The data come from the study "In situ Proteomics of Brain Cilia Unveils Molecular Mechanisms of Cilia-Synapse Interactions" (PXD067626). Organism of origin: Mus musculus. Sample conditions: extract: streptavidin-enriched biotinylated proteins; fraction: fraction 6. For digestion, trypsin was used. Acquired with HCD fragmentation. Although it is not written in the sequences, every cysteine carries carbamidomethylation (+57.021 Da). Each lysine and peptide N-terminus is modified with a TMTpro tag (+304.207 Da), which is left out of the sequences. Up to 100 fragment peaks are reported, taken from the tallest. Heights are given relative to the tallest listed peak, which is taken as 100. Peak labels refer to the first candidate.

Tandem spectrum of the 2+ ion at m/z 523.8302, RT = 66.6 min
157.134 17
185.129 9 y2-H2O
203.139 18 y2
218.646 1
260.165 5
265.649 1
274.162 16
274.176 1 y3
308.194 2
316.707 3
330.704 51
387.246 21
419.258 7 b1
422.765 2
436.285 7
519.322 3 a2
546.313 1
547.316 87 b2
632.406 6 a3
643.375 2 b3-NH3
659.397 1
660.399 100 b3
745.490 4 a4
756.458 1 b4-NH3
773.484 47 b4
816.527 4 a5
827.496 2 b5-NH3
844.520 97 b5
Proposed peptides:
1. NQLLAIA 0.98
Modified residues: only the fixed ones; Molecular formula: C41[13C]7H84N10[15N]2O13; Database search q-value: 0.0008; Protein: Propionyl-CoA carboxylase alpha chain, mitochondrial (Pcca, Q91ZA3); Taxon: Mus musculus; Residues the ladder does not order: I6-A7